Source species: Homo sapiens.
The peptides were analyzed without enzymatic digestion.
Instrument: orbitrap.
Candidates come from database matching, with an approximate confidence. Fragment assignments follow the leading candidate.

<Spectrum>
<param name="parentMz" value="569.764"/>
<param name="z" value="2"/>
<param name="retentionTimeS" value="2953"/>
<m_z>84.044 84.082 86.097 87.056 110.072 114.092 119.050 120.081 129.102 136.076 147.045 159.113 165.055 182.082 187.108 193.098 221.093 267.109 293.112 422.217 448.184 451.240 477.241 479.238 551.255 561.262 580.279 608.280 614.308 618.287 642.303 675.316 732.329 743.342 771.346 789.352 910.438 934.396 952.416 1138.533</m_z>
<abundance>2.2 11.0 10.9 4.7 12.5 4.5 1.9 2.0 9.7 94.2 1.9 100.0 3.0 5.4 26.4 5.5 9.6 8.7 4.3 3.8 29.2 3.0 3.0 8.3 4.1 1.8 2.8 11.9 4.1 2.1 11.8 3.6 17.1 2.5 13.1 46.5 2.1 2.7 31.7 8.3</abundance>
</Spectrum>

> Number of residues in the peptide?
The peptide is 11 residues long.

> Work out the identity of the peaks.
182.082 y1, 448.184 y3, 561.262 y4, 618.287 y5, 675.316 y6, 732.329 y7, 789.352 y8, 952.416 y9, 187.108 b2, 293.112 y2-H2O, 771.346 y8-H2O, 934.396 y9-H2O, 159.113 a2, 193.098 internal YG-CO, 221.093 internal YG, 267.109 internal HE, 84.044 immonium E-H2O, 86.097 immonium L/I, 110.072 immonium H, 136.076 immonium Y

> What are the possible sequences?
SVYGGGGIHEY
Confidence: secure
Alternative assignments: none found

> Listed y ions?
y1, y3, y4, y5, y6, y7, y8 and y9.